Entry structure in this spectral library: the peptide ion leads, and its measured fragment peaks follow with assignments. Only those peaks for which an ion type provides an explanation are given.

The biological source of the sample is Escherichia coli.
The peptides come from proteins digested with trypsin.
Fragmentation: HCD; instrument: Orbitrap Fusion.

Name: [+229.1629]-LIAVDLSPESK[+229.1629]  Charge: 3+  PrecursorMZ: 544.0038
157.097[19] int. SP-CO
185.092[21] int. SP
315.265[42] a1
336.202[85] y4-H2O²⁺
343.260[131] b1
345.207[358] y4²⁺
376.281[192] y1
388.723[25] y5²⁺
428.348[35] a2
445.302[26] y2-H2O
456.344[182] b2
463.313[539] y2
527.381[337] b3
574.345[73] y3-H2O
592.356[393] y3
626.449[163] b4
671.398[18] y4-H2O
689.408[520] y4
741.476[999] b5
776.440[62] y5
854.559[135] b6
913.596[32] a7
923.578[40] b7-H2O
941.591[93] b7
Confidence: 0.99

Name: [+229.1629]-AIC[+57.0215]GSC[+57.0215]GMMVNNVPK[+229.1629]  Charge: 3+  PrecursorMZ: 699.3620
237.171[34] y2²⁺
301.213[62] b1
376.281[244] y1
414.297[65] b2
473.334[999] y2
572.402[55] y3
574.327[52] b3
631.349[55] b4
686.445[63] y4
690.382[27] a5
718.379[51] b5
783.461[29] y5-NH3
800.486[53] y5
850.416[26] a6
878.411[48] b6
907.437[27] a7
935.432[358] b7
1038.477[87] a8
1066.472[369] b8
1197.512[162] b9
1296.580[50] b10
Confidence: 0.99

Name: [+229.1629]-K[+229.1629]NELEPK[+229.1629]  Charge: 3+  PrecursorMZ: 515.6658
237.171[94] y2²⁺
294.224[105] b1²⁺
351.245[87] b2²⁺
376.282[187] y1
415.767[787] b3²⁺
472.309[303] b4²⁺
473.335[999] y2
509.661[124] parent-H2O³⁺
509.991[162] parent-NH3³⁺
536.830[707] b5²⁺
584.367[84] y3-H2O
585.359[53] b6²⁺
587.441[34] b1
602.377[125] y3
715.461[137] y4
830.526[81] b3
844.502[37] y5
943.610[88] b4
958.546[82] y6
1044.657[69] a5
1072.652[254] b5
Confidence: 0.99